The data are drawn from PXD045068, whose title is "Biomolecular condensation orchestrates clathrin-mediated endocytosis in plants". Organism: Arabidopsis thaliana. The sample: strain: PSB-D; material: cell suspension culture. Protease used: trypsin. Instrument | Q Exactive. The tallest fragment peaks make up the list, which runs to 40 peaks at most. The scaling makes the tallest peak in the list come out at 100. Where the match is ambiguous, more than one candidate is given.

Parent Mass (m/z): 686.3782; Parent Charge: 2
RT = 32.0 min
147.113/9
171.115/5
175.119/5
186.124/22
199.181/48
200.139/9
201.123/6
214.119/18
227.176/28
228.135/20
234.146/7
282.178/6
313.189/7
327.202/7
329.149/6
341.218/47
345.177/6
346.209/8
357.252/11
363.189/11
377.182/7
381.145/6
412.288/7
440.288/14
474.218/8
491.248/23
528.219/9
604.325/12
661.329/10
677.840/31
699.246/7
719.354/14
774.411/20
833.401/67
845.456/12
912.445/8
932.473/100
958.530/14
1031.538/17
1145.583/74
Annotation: 147.113 [y1]; 234.146 [y2]; 363.189 [y3]; 491.248 [y4]; 604.325 [y5]; 719.354 [y6]; 833.401 [y7]; 932.473 [y8]; 1031.538 [y9]; 1145.583 [y10]; 227.176 [b2]; 341.218 [b3]; 440.288 [b4]; 345.177 [y3-H2O]; 474.218 [y4-NH3]; 199.181 [a2]; 186.124 [int(NV-CO)]; 200.139 [int(LN-CO)]; 214.119 [int(NV)]; 228.135 [int(LN)]; 313.189 [int(NVV)]; 327.202 [int(LNV)]; 329.149 [int(VND)]
Candidate: LLNVVNDIQESK
Estimated probability: 99%
Modified residues: none
Molecular formula: C59H102N16O21
Calculated monoisotopic mass: 1370.7405 Da
Explained intensity: 77%
Bond coverage: 10 of 11
Precursor neutral mass: 1370.742 Da
Order not shown by the fragments: none